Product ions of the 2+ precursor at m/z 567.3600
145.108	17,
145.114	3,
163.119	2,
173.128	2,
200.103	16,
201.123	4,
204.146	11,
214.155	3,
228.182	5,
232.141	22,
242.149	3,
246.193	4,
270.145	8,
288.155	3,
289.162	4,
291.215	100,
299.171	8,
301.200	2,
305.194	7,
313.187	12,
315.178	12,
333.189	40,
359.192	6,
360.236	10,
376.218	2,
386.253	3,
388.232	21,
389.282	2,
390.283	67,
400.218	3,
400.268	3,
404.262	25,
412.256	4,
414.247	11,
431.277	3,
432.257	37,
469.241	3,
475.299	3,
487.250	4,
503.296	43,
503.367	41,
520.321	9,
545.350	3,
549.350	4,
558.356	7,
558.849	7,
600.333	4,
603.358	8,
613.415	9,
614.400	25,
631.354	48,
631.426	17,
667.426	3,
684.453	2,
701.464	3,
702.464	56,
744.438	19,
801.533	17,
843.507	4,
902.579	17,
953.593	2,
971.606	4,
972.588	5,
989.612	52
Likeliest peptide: (+144.10)-STVAQLVK(+144.10)
Certainty: 99%
PTMs: an iTRAQ 4-plex tag on the N-terminus and an iTRAQ 4-plex tag on K8 | Chemical formula: C45[13C]6H92N12[15N]2O14 | Calculated monoisotopic mass: 1132.7059 Da | Error: -0.4 ppm | Matched intensity: 80% | Protein match: ATP synthase F(1) complex subunit alpha, mitochondrial (Atp5f1a, Q03265) | Residues: 254-261 | Protein's organism: Mus musculus | Precursor neutral mass: 1132.705 Da | Residues whose order the peaks leave open: none
Identified fragments: 145.108 = whole tag, 173.128 = int TV-CO, 200.103 = int AQ, 201.123 = int TV, 204.146 = a1, 214.155 = int QL-CO, 232.141 = b1, 242.149 = int QL, 291.215 = y1, 299.171 = int VAQ, 305.194 = a2, 313.187 = int AQL, 315.178 = b2-H2O, 333.189 = b2, 390.283 = y2, 400.218 = int TVAQ, 404.262 = a3, 412.256 = int VAQL, 414.247 = b3-H2O, 432.257 = b3, 475.299 = a4, 503.296 = b4, 503.367 = y3, 558.356 = prec-H2O++, 558.849 = prec-NH3++, 603.358 = a5, 613.415 = y4-H2O, 614.400 = y4-NH3, 631.354 = b5, 631.426 = y4, 702.464 = y5, 744.438 = b6, 801.533 = y6, 843.507 = b7, 902.579 = y7

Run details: In terms of species, the sample is from Mus musculus. Sample details: material: sperm; itraq mix: Cmtm4 knockout and wild type. The digestion used trypsin. The measurements were made on Q Exactive.